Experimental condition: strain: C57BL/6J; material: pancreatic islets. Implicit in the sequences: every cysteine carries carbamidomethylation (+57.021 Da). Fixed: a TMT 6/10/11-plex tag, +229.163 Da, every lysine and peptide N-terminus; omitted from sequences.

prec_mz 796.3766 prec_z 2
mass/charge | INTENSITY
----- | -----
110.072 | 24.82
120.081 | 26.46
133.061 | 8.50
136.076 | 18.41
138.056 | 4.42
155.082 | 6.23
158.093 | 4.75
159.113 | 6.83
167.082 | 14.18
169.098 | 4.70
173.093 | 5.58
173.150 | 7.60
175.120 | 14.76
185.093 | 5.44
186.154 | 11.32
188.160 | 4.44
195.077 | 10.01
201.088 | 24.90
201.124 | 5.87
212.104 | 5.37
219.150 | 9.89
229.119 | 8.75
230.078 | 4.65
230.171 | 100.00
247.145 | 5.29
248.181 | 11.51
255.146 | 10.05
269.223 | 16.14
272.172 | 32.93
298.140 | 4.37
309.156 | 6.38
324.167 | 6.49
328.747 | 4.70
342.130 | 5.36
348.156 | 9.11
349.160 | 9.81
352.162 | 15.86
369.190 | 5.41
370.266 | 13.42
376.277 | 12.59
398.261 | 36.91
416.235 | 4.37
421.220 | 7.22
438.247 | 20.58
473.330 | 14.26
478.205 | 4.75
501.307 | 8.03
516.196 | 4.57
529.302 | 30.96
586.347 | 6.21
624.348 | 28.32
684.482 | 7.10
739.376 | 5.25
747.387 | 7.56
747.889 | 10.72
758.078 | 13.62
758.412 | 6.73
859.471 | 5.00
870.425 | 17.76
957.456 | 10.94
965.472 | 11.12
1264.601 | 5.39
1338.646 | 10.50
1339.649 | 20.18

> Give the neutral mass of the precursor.
1590.739 Da, from (m/z − 1.00728) × 2.

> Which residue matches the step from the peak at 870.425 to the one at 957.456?
Taking the difference yields 87.031, in agreement with serine (S), residue mass 87.032.

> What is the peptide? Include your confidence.
PAMPQ(+0.98)DSVPS(+79.97)PR
ID confidence: very strong, 99%

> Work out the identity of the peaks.
158.09 -> y(1)-NH3; 175.12 -> y(1); 230.17 -> whole tag; 255.15 -> y(2)-NH3; 272.17 -> y(2); 342.13 -> internal-PQ(+0.98)D; 370.27 -> a(2); 398.26 -> b(2); 438.25 -> y(4)-H3PO4; 501.31 -> a(3); 529.30 -> b(3); 624.35 -> y(6)-H3PO4; 739.38 -> y(7)-H3PO4; 747.39 -> parent-H3PO4^2; 747.89 -> parent-H3PO4^2 13C; 870.43 -> b(6); 957.46 -> b(7); 965.47 -> y(9)-H3PO4